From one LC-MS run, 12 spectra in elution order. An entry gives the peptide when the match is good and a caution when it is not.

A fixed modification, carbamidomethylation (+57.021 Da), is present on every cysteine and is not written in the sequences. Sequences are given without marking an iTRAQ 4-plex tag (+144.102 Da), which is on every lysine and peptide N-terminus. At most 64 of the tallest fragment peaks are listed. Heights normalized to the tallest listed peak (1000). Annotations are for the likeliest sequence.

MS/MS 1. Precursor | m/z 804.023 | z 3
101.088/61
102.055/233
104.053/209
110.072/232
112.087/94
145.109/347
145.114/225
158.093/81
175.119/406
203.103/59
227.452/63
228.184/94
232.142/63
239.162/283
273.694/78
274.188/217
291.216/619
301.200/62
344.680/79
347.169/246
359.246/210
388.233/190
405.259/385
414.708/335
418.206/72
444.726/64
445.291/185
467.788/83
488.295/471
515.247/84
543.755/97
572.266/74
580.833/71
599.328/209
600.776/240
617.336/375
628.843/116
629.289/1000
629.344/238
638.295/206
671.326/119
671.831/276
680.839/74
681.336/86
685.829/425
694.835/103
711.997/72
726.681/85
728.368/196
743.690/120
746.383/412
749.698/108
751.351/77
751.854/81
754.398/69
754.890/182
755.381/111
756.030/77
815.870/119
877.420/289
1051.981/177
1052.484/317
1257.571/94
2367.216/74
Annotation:
| m/z | ion |
|---|---|
| 291.216 | y1 |
| 405.259 | y2 |
| 681.336 | y4 |
| 232.142 | b1 |
| 347.169 | b2 |
| 418.206 | b3 |
| 344.680 | b5^2+ |
| 274.188 | y1-17 |
| 388.233 | y2-17 |
| 488.295 | y3-64 |
| 617.336 | y4-64 |
| 746.383 | y5-64 |
| 877.420 | y6-64 |
| 671.326 | b5-17 |
| 414.708 | b7-98^2+ |
| 515.247 | b10-98^2+ |
| 543.755 | b11-98^2+ |
| 572.266 | b12-98^2+ |
| 600.776 | b13-98^2+ |
| 1257.571 | b14-98 |
| 629.289 | b14-98^2+ |
| 685.829 | b15-98^2+ |
| 751.351 | b16-98^2+ |
| 815.870 | b17-98^2+ |
| 102.055 | imm. E |
| 104.053 | imm. M |
| 112.087 | imm. R-17 |
| 145.109 | intact tag |
| 751.854 | b16-98^2+ isotope |
Peptide: SDANRAS[Phospho]SGGGGGGLMEEM[Oxidation]NK selected as M+1
Confidence: 95%
Close rivals: nothing close

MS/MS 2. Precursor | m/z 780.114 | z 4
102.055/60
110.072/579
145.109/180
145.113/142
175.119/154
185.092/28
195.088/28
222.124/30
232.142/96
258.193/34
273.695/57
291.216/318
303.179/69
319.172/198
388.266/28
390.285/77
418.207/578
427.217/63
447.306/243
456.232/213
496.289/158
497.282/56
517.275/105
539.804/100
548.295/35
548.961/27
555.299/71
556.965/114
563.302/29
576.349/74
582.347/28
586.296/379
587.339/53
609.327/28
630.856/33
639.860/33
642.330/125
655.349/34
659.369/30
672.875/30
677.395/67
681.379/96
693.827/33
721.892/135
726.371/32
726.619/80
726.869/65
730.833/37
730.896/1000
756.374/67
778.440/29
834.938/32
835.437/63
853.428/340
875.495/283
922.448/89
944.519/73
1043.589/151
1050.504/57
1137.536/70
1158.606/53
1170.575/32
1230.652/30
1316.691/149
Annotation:
| m/z | ion |
|---|---|
| 175.119 | y1 |
| 319.172 | y3 |
| 456.232 | y4 |
| 555.299 | y5 |
| 642.330 | y6 |
| 756.374 | y7 |
| 853.428 | y8 |
| 427.217 | y8^2+ |
| 258.193 | b1 |
| 496.289 | b7^2+ |
| 539.804 | b8^2+ |
| 922.448 | y9-98 |
| 1050.504 | y10-98 |
| 1137.536 | y11-98 |
| 587.339 | b9-18^2+ |
| 630.856 | b10-98^2+ |
| 681.379 | b11-98^2+ |
| 110.072 | imm. H |
| 145.109 | intact tag |
Peptide: LTSASKDSLS[Phospho]THTSPSQS[Phospho]PNSVHGSR selected as M+1
Confidence: 20%
Close rivals: LTSASKDS[Phospho]LSTHTSPSQS[Phospho]PNSVHGSR selected as M+1 (20%); LTSASKDSLST[Phospho]HTSPSQS[Phospho]PNSVHGSR selected as M+1 (20%); LTSASKDSLSTHTS[Phospho]PSQS[Phospho]PNSVHGSR selected as M+1 (10%)
These differ only in where the modification sits.

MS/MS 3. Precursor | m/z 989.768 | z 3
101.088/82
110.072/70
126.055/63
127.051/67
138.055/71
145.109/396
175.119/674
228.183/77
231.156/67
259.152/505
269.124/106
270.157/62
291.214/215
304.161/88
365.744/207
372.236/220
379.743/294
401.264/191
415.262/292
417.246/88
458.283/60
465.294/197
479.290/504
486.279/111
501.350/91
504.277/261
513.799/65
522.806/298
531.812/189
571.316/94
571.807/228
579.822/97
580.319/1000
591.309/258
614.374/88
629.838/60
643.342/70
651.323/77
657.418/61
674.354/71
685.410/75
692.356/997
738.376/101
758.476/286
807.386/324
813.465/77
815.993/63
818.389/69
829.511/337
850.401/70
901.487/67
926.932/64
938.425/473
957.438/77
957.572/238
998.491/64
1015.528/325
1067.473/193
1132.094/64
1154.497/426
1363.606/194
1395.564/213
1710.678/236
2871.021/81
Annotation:
| m/z | ion |
|---|---|
| 175.119 | y1 |
| 304.161 | y2 |
| 417.246 | y3 |
| 504.277 | y4 |
| 591.309 | y5 |
| 692.356 | y6 |
| 807.386 | y7 |
| 938.425 | y8 |
| 1067.473 | y9 |
| 1154.497 | y10 |
| 259.152 | b1 |
| 372.236 | b2 |
| 486.279 | b3 |
| 758.476 | b4 |
| 379.743 | b4^2+ |
| 829.511 | b5 |
| 415.262 | b5^2+ |
| 957.572 | b6 |
| 479.290 | b6^2+ |
| 522.806 | b7^2+ |
| 580.319 | b8^2+ |
| 1395.564 | y13-18 |
| 1710.678 | y17-98 |
| 513.799 | b7-18^2+ |
| 571.316 | b8-18^2+ |
| 571.807 | b8-17^2+ |
| 643.342 | b10-98^2+ |
| 231.156 | a1 |
| 458.283 | a3 |
| 145.109 | intact tag |
Peptide: NINKAQSN[Deamidated]GS[Phospho]GNGSDSEMDTSSLER
Confidence: 85%
Close rivals: nothing close

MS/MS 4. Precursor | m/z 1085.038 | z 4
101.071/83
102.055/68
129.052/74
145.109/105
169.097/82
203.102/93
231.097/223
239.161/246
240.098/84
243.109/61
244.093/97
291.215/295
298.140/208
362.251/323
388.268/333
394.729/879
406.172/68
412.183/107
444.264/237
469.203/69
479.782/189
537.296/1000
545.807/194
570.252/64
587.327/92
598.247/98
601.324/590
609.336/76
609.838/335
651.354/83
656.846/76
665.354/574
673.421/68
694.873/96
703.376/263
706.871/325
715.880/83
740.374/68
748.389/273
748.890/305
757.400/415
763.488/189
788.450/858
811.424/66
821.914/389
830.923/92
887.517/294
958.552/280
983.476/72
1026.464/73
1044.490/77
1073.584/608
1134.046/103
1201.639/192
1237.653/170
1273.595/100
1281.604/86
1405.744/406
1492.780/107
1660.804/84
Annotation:
| m/z | ion |
|---|---|
| 291.215 | y1 |
| 362.251 | y2 |
| 763.488 | y4 |
| 1237.653 | y8 |
| 1405.744 | y10 |
| 703.376 | y10^2+ |
| 1492.780 | y11 |
| 1281.604 | y21^2+ |
| 673.421 | b4 |
| 788.450 | b5 |
| 394.729 | b5^2+ |
| 887.517 | b6 |
| 444.264 | b6^2+ |
| 958.552 | b7 |
| 479.782 | b7^2+ |
| 1073.584 | b8 |
| 537.296 | b8^2+ |
| 1201.639 | b9 |
| 601.324 | b9^2+ |
| 665.354 | b10^2+ |
| 715.880 | b11^2+ |
| 830.923 | b13^2+ |
| 656.846 | b10-17^2+ |
| 706.871 | b11-18^2+ |
| 757.400 | b12-18^2+ |
| 821.914 | b13-18^2+ |
| 169.097 | internal PA |
| 203.102 | internal TT |
| 231.097 | internal TE |
| 243.109 | internal NQ |
| 244.093 | internal DQ |
| 298.140 | internal PAE |
| 412.183 | internal PAEN |
| 469.203 | internal PAENG |
| 587.327 | internal KQAD |
| 598.247 | internal PAENGE |
| 101.071 | imm. Q |
| 102.055 | imm. E |
| 145.109 | intact tag |
Peptide: GKQADVADQQTTELPAENGETENQSPASEEEKEAK selected as M+2
Confidence: 70%
Close rivals: GKQADVADQQTTELPAEN[Deamidated]GETENQSPASEEEKEAK selected as M+1 (10%); GKQADVADQQTTELPAENGETEN[Deamidated]QSPASEEEKEAK selected as M+1 (5%)
The extra dalton could be deamidation or an isotope peak.

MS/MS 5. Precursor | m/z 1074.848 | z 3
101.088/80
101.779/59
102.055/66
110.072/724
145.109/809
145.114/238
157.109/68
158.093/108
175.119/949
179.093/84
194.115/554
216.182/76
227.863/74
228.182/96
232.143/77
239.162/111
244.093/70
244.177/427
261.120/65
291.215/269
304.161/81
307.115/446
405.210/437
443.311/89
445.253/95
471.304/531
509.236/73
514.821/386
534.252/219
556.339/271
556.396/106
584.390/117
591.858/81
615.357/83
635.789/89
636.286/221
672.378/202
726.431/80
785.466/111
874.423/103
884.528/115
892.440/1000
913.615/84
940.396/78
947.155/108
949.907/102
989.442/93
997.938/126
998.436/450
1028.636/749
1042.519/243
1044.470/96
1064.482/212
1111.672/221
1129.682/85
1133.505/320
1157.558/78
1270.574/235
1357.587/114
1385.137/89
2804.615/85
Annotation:
| m/z | ion |
|---|---|
| 175.119 | y1 |
| 304.161 | y2 |
| 405.210 | y3 |
| 534.252 | y4 |
| 892.440 | y8 |
| 1064.482 | y10 |
| 244.177 | b1 |
| 471.304 | b4 |
| 584.390 | b5 |
| 913.615 | b7 |
| 1028.636 | b8 |
| 514.821 | b8^2+ |
| 1129.682 | b9 |
| 726.431 | b12^2+ |
| 157.109 | y1-18 |
| 158.093 | y1-17 |
| 874.423 | y8-18 |
| 1133.505 | y11-98 |
| 1270.574 | y12-98 |
| 635.789 | y12-98^2+ |
| 1357.587 | y13-98 |
| 997.938 | y19-98^2+ |
| 1111.672 | b9-18 |
| 556.339 | b9-18^2+ |
| 216.182 | a1 |
| 443.311 | a4 |
| 556.396 | a5 |
| 445.253 | internal GKD |
| 509.236 | internal PPQGE |
| 102.055 | imm. E |
| 110.072 | imm. H |
| 145.109 | intact tag |
| 636.286 | y12-98^2+ isotope |
| 998.436 | y19-98^2+ isotope |
Peptide: VLGGLGKDTPPQGEESHS[Phospho]GDGSTLETER selected as M+1
Confidence: 99%
Close rivals: nothing close

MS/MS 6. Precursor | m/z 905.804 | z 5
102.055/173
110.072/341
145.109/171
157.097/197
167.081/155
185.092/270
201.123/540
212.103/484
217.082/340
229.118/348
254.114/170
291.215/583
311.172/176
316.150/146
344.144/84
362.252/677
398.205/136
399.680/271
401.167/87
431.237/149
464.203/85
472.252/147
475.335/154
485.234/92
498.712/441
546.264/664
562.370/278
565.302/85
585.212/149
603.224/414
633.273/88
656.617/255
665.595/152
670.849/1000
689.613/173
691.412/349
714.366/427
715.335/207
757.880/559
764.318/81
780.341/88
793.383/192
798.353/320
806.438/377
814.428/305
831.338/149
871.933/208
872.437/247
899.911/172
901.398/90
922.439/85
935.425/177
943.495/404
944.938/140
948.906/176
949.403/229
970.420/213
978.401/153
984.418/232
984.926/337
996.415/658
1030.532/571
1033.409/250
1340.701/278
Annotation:
| m/z | ion |
|---|---|
| 291.215 | y1 |
| 362.252 | y2 |
| 475.335 | y3 |
| 562.370 | y4 |
| 691.412 | y5 |
| 806.438 | y6 |
| 943.495 | y7 |
| 472.252 | y7^2+ |
| 1030.532 | y8 |
| 565.302 | y9^2+ |
| 1340.701 | y11 |
| 670.849 | y11^2+ |
| 714.366 | y12^2+ |
| 757.880 | y13^2+ |
| 814.428 | y14^2+ |
| 871.933 | y15^2+ |
| 431.237 | b3 |
| 546.264 | b4 |
| 798.353 | b6 |
| 399.680 | b6^2+ |
| 464.203 | b7^2+ |
| 665.595 | b16^3+ |
| 1033.409 | b17^2+ |
| 780.341 | b6-18 |
| 996.415 | b8-98 |
| 498.712 | b8-98^2+ |
| 764.318 | b12-98^2+ |
| 948.906 | b16-98^2+ |
| 984.418 | b17-98^2+ |
| 157.097 | internal PS-28 |
| 167.081 | internal PS-18 |
| 185.092 | internal PS |
| 201.123 | internal IS |
| 212.103 | internal PN |
| 217.082 | internal SE |
| 229.118 | internal DI |
| 311.172 | internal PNV |
| 316.150 | internal SDI |
| 344.144 | internal DID |
| 398.205 | internal SPNV |
| 401.167 | internal PSSE |
| 603.224 | internal PSSESD |
| 633.273 | internal PRT[Phospho]PT |
| 102.055 | imm. E |
| 110.072 | imm. H |
| 145.109 | intact tag |
| 872.437 | y15^2+ isotope |
| 949.403 | b16-98^2+ isotope |
| 984.926 | b17-98^2+ isotope |
Peptide: NTADHDES[Phospho]PPRT[Phospho]PTGNAPSSESDIDISSPNVSHDESIAK selected as M+2
Confidence: 90%
Close rivals: NTADHDES[Phospho]PPRTPT[Phospho]GNAPSSESDIDISSPNVSHDESIAK selected as M+2 (5%)
These differ only in where the modification sits.

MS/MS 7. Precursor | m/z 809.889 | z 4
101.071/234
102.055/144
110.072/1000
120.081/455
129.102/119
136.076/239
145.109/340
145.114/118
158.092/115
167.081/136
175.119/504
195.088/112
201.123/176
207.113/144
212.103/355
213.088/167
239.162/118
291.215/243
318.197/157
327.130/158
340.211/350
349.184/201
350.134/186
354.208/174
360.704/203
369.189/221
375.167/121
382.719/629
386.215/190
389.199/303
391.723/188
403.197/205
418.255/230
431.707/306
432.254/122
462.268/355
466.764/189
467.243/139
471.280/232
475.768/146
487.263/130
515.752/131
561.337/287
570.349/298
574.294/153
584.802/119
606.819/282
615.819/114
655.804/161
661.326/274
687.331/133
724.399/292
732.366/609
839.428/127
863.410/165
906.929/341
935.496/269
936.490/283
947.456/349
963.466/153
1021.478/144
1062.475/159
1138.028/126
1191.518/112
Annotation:
| m/z | ion |
|---|---|
| 175.119 | y1 |
| 386.215 | y3 |
| 487.263 | y4 |
| 574.294 | y5 |
| 661.326 | y6 |
| 947.456 | y9 |
| 1062.475 | y10 |
| 1191.518 | y11 |
| 732.366 | y12^2+ |
| 863.410 | y14^2+ |
| 906.929 | y15^2+ |
| 963.466 | y16^2+ |
| 1138.028 | y19^2+ |
| 403.197 | b5^2+ |
| 431.707 | b6^2+ |
| 655.804 | b10^2+ |
| 158.092 | y1-17 |
| 369.189 | y3-17 |
| 471.280 | b3-98 |
| 570.349 | b4-98 |
| 354.208 | b5-98^2+ |
| 382.719 | b6-98^2+ |
| 432.254 | b7-98^2+ |
| 475.768 | b8-98^2+ |
| 515.752 | b8-18^2+ |
| 606.819 | b10-98^2+ |
| 195.088 | internal HG |
| 201.123 | internal IS |
| 212.103 | internal PN |
| 350.134 | internal SFD |
| 101.071 | imm. Q |
| 102.055 | imm. E |
| 110.072 | imm. H |
| 120.081 | imm. F |
| 145.109 | intact tag |
Peptide: RTS[Phospho]VHGVSFDISFDKEDSAQSSTPNR selected as M+1
Confidence: 70%
Close rivals: RT[Phospho]SVHGVSFDISFDKEDSAQSSTPNR selected as M+1 (30%)
These differ only in where the modification sits.

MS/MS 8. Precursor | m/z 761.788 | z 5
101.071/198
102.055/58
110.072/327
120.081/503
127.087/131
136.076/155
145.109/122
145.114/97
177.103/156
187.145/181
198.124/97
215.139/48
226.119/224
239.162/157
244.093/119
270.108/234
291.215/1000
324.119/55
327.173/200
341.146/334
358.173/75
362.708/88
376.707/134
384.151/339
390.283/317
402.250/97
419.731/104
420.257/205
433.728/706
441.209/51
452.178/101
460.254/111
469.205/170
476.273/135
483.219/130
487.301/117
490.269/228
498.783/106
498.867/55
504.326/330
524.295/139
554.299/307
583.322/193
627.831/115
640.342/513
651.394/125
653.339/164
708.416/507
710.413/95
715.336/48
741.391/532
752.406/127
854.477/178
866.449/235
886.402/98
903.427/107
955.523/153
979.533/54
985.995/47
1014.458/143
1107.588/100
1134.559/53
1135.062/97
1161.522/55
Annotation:
| m/z | ion |
|---|---|
| 291.215 | y1 |
| 420.257 | y2 |
| 583.322 | y3 |
| 640.342 | y4 |
| 741.391 | y5 |
| 854.477 | y6 |
| 955.523 | y7 |
| 524.295 | b3 |
| 653.339 | b4 |
| 327.173 | b4^2+ |
| 752.406 | b5 |
| 376.707 | b5^2+ |
| 866.449 | b6 |
| 433.728 | b6^2+ |
| 979.533 | b7 |
| 490.269 | b7^2+ |
| 1107.588 | b8 |
| 554.299 | b8^2+ |
| 627.831 | b9^2+ |
| 1134.559 | b17^2+ |
| 402.250 | y2-18 |
| 187.145 | internal IT-28 |
| 198.124 | internal QP-28 |
| 215.139 | internal IT |
| 226.119 | internal QP |
| 244.093 | internal QD |
| 341.146 | internal PQD |
| 469.205 | internal QPQD |
| 715.336 | internal PDKDD |
| 101.071 | imm. Q |
| 102.055 | imm. E |
| 110.072 | imm. H |
| 120.081 | imm. F |
| 136.076 | imm. Y |
| 145.109 | intact tag |
| 1135.062 | b17^2+ isotope |
Peptide: LEHEVNIQFPDKDDGNQPQDQITITGYEK selected as M+1
Confidence: 85%
Close rivals: nothing close

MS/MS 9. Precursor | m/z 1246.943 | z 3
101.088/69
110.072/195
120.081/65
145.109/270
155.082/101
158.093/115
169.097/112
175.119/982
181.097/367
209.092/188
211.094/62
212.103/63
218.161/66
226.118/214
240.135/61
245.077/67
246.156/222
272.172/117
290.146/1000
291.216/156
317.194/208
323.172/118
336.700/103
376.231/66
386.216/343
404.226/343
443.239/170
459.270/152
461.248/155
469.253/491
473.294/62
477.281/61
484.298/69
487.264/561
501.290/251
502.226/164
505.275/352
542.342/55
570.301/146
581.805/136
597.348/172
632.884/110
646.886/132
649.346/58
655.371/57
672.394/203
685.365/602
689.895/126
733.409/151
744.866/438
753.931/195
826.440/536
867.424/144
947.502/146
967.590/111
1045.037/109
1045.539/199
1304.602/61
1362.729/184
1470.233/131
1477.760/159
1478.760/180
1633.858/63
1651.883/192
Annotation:
| m/z | ion |
|---|---|
| 175.119 | y1 |
| 290.146 | y2 |
| 502.226 | y4 |
| 689.895 | y12^2+ |
| 733.409 | y13^2+ |
| 1651.883 | y15 |
| 826.440 | y15^2+ |
| 1045.037 | y19^2+ |
| 246.156 | b1 |
| 317.194 | b2 |
| 404.226 | b3 |
| 505.275 | b4 |
| 158.093 | y1-17 |
| 1633.858 | y15-18 |
| 487.264 | b4-18 |
| 685.365 | b6-98 |
| 218.161 | a1 |
| 376.231 | a3 |
| 477.281 | a4 |
| 226.118 | internal PQ |
| 323.172 | internal PPQ |
| 145.109 | intact tag |
| 1045.539 | y19^2+ isotope |
Peptide: TASTPT[Phospho]PPQTGGSLEPQPN[Deamidated]GESPQVAVIIRPDDR selected as M+1
Confidence: 90%
Close rivals: nothing close

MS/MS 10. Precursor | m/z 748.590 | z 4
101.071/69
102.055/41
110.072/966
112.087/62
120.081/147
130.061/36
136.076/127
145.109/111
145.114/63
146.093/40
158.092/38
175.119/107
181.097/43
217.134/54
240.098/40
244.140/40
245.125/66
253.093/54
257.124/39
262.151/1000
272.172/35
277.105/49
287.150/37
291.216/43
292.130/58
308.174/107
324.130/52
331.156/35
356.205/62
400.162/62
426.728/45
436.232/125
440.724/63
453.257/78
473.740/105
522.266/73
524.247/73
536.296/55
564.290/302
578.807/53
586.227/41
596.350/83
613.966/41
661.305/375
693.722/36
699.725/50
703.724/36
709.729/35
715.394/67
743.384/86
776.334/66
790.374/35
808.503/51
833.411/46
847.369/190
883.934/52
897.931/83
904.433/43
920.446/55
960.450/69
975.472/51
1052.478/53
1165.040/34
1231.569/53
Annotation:
| m/z | ion |
|---|---|
| 175.119 | y1 |
| 262.151 | y2 |
| 524.247 | y4 |
| 661.305 | y5 |
| 331.156 | y5^2+ |
| 776.334 | y6 |
| 847.369 | y7 |
| 960.450 | y8 |
| 308.174 | b1 |
| 436.232 | b2 |
| 564.290 | b3 |
| 1052.478 | b7 |
| 158.092 | y1-17 |
| 244.140 | y2-18 |
| 245.125 | y2-17 |
| 920.446 | y15-98^2+ |
| 833.411 | b12-98^2+ |
| 897.931 | b13-98^2+ |
| 536.296 | a3 |
| 253.093 | internal DH |
| 257.124 | internal QQ |
| 324.130 | internal ADH |
| 400.162 | internal DHF |
| 101.071 | imm. Q |
| 102.055 | imm. E |
| 110.072 | imm. H |
| 112.087 | imm. R-17 |
| 120.081 | imm. F |
| 136.076 | imm. Y |
| 145.109 | intact tag |
Peptide: YQQPFEDFRIS[Phospho]QEHLADHFDSR selected as M+2
Confidence: 99%
Close rivals: nothing close

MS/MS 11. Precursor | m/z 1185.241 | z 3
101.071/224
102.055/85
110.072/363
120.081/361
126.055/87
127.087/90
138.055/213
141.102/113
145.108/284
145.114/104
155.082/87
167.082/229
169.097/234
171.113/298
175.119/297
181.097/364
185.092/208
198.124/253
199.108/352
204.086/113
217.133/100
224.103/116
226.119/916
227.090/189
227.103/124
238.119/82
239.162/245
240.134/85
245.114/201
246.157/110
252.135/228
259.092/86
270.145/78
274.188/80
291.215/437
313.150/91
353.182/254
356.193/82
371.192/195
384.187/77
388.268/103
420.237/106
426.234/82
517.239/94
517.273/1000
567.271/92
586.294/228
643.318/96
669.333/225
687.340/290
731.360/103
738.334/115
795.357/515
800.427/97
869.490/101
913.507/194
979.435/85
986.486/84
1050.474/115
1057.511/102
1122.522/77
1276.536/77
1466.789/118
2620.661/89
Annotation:
| m/z | ion |
|---|---|
| 175.119 | y1 |
| 246.157 | y2 |
| 517.273 | y5 |
| 420.237 | b3 |
| 567.271 | b4 |
| 738.334 | b7 |
| 795.357 | b8 |
| 979.435 | b10 |
| 1050.474 | b11 |
| 586.294 | y6-98 |
| 687.340 | y7-98 |
| 800.427 | y8-98 |
| 913.507 | y9-98 |
| 1122.522 | y10-17 |
| 1466.789 | y14-98 |
| 731.360 | b8-64 |
| 986.486 | b11-64 |
| 1057.511 | b12-64 |
| 252.135 | internal PTA-18 |
| 270.145 | internal PTA |
| 313.150 | internal GPSA |
| 356.193 | internal LNQ |
| 371.192 | internal PTAT |
| 384.187 | internal GTPQ |
| 426.234 | internal PTLN |
| 101.071 | imm. Q |
| 120.081 | imm. F |
| 145.108 | intact tag |
Peptide: FGAM[Oxidation]GGGGPSAAGGGTPQPTATPTLNQLLTS[Phospho]PSSAR selected as M+1
Confidence: 90%
Close rivals: nothing close

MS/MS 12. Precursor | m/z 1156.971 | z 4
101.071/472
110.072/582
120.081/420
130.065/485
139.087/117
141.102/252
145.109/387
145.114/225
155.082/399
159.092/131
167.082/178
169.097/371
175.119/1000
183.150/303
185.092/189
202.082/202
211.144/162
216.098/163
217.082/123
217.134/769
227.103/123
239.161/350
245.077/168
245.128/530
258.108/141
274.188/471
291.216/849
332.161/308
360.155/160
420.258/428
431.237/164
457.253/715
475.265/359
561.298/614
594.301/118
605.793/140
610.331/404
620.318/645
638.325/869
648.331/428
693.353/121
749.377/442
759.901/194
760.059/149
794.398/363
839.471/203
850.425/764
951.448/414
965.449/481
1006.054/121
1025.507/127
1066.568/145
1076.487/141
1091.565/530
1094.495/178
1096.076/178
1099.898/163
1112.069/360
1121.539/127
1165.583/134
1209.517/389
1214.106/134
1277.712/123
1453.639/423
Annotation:
| m/z | ion |
|---|---|
| 175.119 | y1 |
| 274.188 | y2 |
| 561.298 | y5 |
| 648.331 | y6 |
| 749.377 | y7 |
| 850.425 | y8 |
| 965.449 | y9 |
| 1094.495 | y10 |
| 1209.517 | y11 |
| 1453.639 | y13 |
| 475.265 | b3 |
| 638.325 | b4 |
| 951.448 | b7 |
| 1076.487 | y10-18 |
| 457.253 | b3-18 |
| 620.318 | b4-18 |
| 610.331 | a4 |
| 202.082 | internal SN |
| 217.082 | internal TD |
| 217.134 | internal PF-28 |
| 245.077 | internal DE |
| 245.128 | internal PF |
| 332.161 | internal PFS |
| 360.155 | internal PFD |
| 101.071 | imm. Q |
| 120.081 | imm. F |
| 159.092 | imm. W |
| 145.109 | intact tag |
Peptide: TQTYPTDWS[Phospho]DDESNNPFSSTDANGDSNPFDEDTTSGTEVR selected as M+1
Confidence: 30%
Close rivals: TQTYPTDWSDDES[Phospho]NNPFSSTDANGDSNPFDEDTTSGTEVR selected as M+1 (10%); TQTYPTDWSDDESNNPFSSTDANGDS[Phospho]NPFDEDTTSGTEVR selected as M+1 (10%); TQTYPTDWSDDESNNPFS[Phospho]STDANGDSNPFDEDTTSGTEVR selected as M+1 (10%)
These differ only in where the modification sits.

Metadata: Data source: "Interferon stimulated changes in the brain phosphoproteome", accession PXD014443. The sample was prepared from Mus musculus. The study asks how type I interferon (IFN-α) changes protein phosphorylation in the brain. Primary mouse microglia and astrocytes were treated with IFN-α for 0, 5, 15 and 30 min, and cerebella of transgenic GIFN39 mice with brain-targeted IFN-α production were compared with wild-type mice. Conditions were multiplexed with isobaric labels, and peptides were split into phospho-enriched and non-phosphorylated populations with HILIC fractionation. Recorded for this sample: material: primary astrocytes; extract: singly phosphorylated peptides; fraction: 2. Proteolysis was carried out with trypsin. Recorded on Q Exactive.